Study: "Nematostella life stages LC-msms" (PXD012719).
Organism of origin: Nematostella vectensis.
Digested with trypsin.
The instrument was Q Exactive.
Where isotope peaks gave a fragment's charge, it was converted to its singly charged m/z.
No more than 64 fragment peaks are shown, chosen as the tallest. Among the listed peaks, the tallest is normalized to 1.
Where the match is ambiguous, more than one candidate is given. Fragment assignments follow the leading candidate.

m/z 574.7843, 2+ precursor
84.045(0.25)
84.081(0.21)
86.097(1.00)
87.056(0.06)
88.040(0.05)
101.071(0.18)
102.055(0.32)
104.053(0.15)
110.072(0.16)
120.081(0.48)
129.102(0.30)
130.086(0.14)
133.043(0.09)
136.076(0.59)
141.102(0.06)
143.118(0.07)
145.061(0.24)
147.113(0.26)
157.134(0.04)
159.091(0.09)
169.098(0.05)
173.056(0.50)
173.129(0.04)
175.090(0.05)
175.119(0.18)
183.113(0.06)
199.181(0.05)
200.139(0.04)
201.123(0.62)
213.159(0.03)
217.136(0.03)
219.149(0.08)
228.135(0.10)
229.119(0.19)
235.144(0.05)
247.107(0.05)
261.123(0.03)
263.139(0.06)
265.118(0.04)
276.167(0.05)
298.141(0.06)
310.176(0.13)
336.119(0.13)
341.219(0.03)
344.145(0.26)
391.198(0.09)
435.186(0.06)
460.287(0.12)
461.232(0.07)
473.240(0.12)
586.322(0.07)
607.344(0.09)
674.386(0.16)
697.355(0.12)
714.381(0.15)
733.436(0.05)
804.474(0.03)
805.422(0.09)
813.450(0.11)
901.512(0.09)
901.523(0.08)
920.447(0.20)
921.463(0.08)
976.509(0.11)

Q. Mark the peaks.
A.
* 175.119 = y1
* 276.167 = y2
* 460.287 = y4
* 674.386 = y6
* 805.422 = y7
* 920.447 = y8
* 229.119 = b2
* 344.145 = b3
* 88.040 = a1
* 201.123 = a2
* 86.097 = immonium L/I
* 104.053 = immonium M

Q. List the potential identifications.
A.
* DLDMVDAITR: 0.99

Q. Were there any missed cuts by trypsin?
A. None present.

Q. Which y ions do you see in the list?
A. y1, y2, y4, y6, y7 and y8.

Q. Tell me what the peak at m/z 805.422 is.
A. Ion: y7. m/z: 805.422. Corresponds to the last 7 residues (MVDAITR), charge 1+.